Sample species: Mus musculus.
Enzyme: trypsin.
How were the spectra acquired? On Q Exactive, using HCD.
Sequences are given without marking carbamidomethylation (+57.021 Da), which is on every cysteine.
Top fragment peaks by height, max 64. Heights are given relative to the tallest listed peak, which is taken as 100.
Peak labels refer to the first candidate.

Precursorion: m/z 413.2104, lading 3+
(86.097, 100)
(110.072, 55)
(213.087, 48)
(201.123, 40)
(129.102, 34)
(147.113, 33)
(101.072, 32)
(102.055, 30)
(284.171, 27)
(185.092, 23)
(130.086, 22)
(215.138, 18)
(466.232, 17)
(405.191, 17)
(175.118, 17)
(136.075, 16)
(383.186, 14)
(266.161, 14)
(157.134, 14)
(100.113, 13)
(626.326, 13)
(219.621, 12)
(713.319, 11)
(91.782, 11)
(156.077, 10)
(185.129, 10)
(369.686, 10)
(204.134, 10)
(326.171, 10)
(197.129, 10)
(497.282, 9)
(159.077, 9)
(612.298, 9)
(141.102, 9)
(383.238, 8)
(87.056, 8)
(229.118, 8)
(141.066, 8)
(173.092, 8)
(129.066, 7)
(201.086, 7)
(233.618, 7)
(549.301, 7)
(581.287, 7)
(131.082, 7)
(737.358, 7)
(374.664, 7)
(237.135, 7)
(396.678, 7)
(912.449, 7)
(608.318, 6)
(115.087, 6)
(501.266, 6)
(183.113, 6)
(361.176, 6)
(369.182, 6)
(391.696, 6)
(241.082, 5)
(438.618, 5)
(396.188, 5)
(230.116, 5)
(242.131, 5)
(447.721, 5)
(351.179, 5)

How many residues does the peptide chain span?
Number of residues: 11.

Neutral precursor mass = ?
1236.609 Da, found by subtracting 1.00728 from the m/z and multiplying the difference by 3.

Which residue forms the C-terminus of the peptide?
K = lysine.

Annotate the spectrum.
86.10	immonium L/I
110.07	immonium H
213.09	b2
201.12	internal DL-CO
129.10	y1-H2O
147.11	y1
101.07	immonium Q
102.06	immonium E
284.17	y2
185.09	a2
130.09	y1-NH3
466.23	b5-H2O
266.16	y2-H2O
626.33	y5
326.17	b3
497.28	y4
159.08	internal GT
612.30	b6
383.24	y3
87.06	immonium N
229.12	internal DL
141.07	internal GT-H2O
131.08	internal GT-CO
737.36	y6-NH3
237.14	internal VH
912.45	y8
608.32	y5-H2O
369.18	y6-NH3^2
447.72	y8-H2O^2
351.18	internal NVH

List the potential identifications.
1. PDLGTQENVHK | secure, 99%

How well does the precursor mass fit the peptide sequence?
A theoretical m/z of 413.2106 puts the error at -0.4 ppm.